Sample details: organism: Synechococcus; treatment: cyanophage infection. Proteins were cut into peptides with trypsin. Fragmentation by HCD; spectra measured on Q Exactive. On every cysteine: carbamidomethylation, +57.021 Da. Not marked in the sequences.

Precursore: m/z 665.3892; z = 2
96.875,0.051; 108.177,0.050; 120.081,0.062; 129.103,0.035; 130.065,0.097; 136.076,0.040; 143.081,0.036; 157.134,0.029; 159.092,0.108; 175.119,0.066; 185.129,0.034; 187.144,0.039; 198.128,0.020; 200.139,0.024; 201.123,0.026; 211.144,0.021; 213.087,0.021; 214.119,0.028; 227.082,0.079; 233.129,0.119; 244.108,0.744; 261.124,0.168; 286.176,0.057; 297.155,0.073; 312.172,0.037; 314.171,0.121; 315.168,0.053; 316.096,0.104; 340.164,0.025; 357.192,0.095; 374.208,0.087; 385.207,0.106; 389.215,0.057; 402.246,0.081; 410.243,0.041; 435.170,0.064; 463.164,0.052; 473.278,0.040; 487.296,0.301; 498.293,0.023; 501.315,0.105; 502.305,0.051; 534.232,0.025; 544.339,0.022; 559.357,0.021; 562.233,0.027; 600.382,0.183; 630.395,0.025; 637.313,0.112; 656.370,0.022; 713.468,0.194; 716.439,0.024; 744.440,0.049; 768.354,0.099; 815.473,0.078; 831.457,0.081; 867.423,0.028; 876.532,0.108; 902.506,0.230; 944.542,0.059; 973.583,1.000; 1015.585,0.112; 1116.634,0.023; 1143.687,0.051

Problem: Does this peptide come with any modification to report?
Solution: No, nothing to report.

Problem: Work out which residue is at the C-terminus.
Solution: It is arginine (R).

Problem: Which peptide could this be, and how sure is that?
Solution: {"WGIPYIVVGGLR": 0.99}

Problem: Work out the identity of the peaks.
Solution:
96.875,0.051 [?]; 108.177,0.050 [?]; 120.081,0.062 [?]; 129.103,0.035 [?]; 130.065,0.097 [?]; 136.076,0.040 [immonium Y]; 143.081,0.036 [?]; 157.134,0.029 [?]; 159.092,0.108 [immonium W]; 175.119,0.066 [y1]; 185.129,0.034 [?]; 187.144,0.039 [?]; 198.128,0.020 [?]; 200.139,0.024 [?]; 201.123,0.026 [?]; 211.144,0.021 [int IP]; 213.087,0.021 [?]; 214.119,0.028 [?]; 227.082,0.079 [?]; 233.129,0.119 [int PY-CO]; 244.108,0.744 [b2]; 261.124,0.168 [int PY]; 286.176,0.057 [?]; 297.155,0.073 [?]; 312.172,0.037 [?]; 314.171,0.121 [?]; 315.168,0.053 [?]; 316.096,0.104 [?]; 340.164,0.025 [?]; 357.192,0.095 [b3]; 374.208,0.087 [int IPY]; 385.207,0.106 [?]; 389.215,0.057 [?]; 402.246,0.081 [y4]; 410.243,0.041 [?]; 435.170,0.064 [?]; 463.164,0.052 [?]; 473.278,0.040 [int PYIV]; 487.296,0.301 [y9^2]; 498.293,0.023 [?]; 501.315,0.105 [y5]; 502.305,0.051 [?]; 534.232,0.025 [?]; 544.339,0.022 [?]; 559.357,0.021 [?]; 562.233,0.027 [?]; 600.382,0.183 [y6]; 630.395,0.025 [?]; 637.313,0.112 [?]; 656.370,0.022 [?]; 713.468,0.194 [y7]; 716.439,0.024 [?]; 744.440,0.049 [?]; 768.354,0.099 [?]; 815.473,0.078 [?]; 831.457,0.081 [?]; 867.423,0.028 [?]; 876.532,0.108 [y8]; 902.506,0.230 [?]; 944.542,0.059 [?]; 973.583,1.000 [y9]; 1015.585,0.112 [?]; 1116.634,0.023 [?]; 1143.687,0.051 [y11]
Probably mixed in: AAATISANASAIIR, 2+, precursor 665.38. Ions: b2 143.081, b3 214.119, b4 315.168, y5 559.357, y6 630.395, y7 744.440, y8 815.473, y9 902.506, y10 1015.585, y11 1116.634